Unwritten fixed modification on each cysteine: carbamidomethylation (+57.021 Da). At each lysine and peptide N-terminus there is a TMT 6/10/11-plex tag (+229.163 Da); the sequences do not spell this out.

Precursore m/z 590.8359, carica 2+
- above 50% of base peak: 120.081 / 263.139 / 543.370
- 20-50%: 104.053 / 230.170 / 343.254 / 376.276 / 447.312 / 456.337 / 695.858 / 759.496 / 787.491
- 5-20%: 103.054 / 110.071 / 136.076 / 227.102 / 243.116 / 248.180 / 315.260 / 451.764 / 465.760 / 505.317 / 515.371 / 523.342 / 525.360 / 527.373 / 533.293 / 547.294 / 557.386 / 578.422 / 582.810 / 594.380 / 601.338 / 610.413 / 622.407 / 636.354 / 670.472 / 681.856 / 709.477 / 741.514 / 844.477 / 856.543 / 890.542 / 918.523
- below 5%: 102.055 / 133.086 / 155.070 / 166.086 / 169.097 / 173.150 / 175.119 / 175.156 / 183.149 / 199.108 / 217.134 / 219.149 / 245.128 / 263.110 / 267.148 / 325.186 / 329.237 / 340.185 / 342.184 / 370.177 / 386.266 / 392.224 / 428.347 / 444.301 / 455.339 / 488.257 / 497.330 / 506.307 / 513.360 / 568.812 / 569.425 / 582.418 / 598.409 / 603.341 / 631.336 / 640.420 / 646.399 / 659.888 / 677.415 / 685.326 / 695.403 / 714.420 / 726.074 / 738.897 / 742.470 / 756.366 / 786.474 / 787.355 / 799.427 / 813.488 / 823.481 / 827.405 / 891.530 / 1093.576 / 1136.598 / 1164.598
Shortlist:
1. LLSPFMPF, firm
Modifications: only the fixed ones; Chemical formula: C56[13C]4H90N9[15N]O12S; Calculated monoisotopic mass: 1179.6565 Da; Intensity explained: 53%; Bond coverage: 7 of 7; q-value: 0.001; Protein: Valine--tRNA ligase (VARS1, P26640); Protein positions: 1059-1066; Taxon: Homo sapiens; Precursor neutral mass: 1179.657 Da; Cleavage: one end was not made by the enzyme; Order not shown by the fragments: none
Assignments: [(263.14, "y2"), (120.08, "F immonium"), (543.37, "b3"), (787.49, "b5"), (230.17, "tag ion"), (343.25, "b1"), (759.50, "a5"), (456.34, "b2"), (104.05, "M immonium"), (525.36, "b3-H2O"), (315.26, "a1"), (622.41, "b4-H2O"), (918.52, "b6"), (515.37, "a3"), (428.35, "a2"), (166.09, "y1"), (640.42, "b4"), (245.13, "y2-H2O")]

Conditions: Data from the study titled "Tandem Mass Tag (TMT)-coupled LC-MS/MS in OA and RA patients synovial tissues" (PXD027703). The sample was prepared from Homo sapiens. Sample details: run type: fraction series; material: synovial tissue; mixed groups: rheumatoid arthritis pools and osteoarthritis pools; extract: high pH reversed-phase peptide fraction. Protease for the digest: trypsin. Fragmentation: HCD; instrument: Q Exactive.